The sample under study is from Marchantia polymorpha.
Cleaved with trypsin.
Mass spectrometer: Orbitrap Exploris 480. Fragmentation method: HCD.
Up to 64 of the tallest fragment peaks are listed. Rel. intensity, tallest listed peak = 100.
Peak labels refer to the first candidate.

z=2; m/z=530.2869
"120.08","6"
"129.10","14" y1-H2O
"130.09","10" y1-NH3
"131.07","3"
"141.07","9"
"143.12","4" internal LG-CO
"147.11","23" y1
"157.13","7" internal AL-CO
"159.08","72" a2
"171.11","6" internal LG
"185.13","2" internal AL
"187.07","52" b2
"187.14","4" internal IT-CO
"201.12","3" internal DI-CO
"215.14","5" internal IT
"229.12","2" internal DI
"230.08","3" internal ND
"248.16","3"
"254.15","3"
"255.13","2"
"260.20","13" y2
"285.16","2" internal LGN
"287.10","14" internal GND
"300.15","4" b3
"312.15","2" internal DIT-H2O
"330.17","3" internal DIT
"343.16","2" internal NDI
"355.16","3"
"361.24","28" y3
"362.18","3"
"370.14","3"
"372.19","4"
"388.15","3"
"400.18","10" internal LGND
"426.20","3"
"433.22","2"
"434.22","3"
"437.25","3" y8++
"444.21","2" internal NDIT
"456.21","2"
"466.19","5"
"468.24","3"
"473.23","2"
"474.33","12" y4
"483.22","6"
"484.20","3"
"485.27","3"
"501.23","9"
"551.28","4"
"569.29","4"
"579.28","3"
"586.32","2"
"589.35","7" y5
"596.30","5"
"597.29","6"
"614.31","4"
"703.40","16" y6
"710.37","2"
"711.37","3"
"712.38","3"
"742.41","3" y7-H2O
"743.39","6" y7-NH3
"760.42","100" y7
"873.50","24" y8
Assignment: DALGNDITLK (prob. 99%)
Elemental formula: C45H78N12O17
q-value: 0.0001
Measured neutral mass: 1058.559 Da
Residues the ladder does not order: D1-A2